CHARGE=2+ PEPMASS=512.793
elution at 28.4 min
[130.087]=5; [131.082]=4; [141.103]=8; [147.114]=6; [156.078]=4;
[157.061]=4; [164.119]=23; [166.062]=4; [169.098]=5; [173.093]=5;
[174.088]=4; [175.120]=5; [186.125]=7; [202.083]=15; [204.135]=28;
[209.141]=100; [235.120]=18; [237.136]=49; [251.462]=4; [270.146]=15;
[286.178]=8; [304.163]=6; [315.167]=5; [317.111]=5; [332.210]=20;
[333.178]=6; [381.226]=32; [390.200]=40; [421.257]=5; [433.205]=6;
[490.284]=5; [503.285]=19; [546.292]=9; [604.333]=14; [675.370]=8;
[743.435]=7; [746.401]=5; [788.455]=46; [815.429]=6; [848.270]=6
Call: HVLATLGE[+57.0215]K (weak, 45%); HVLATLGEK[+57.0215] (very weak, 25%)
Peak identities (best match):
130.087 y1-NH3
147.114 y1
173.093 int. AT
209.141 a2
237.136 b2
286.178 int. LAT
315.167 y2-H2O
332.210 b3-H2O
333.178 y2
390.200 y3
421.257 b4
503.285 y4
604.333 y5
675.370 y6
788.455 y7

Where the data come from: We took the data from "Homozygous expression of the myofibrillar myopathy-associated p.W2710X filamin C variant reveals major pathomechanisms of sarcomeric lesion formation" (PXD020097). The biological material was derived from Mus musculus. Laser microdissection of type I and II soleus fiber sarcoplasm; formic acid lysis, reduction/alkylation, tryptic digestion; ~200 ng peptides on UltiMate 3000 nano LC coupled to Q Exactive, label-free DDA; Mascot search, spectral counting. Conditions of this sample: material: soleus muscle fiber sarcoplasm, laser-microdissected; extract: tryptic digest. Digestion was done with trypsin. Spectrometer: Q Exactive.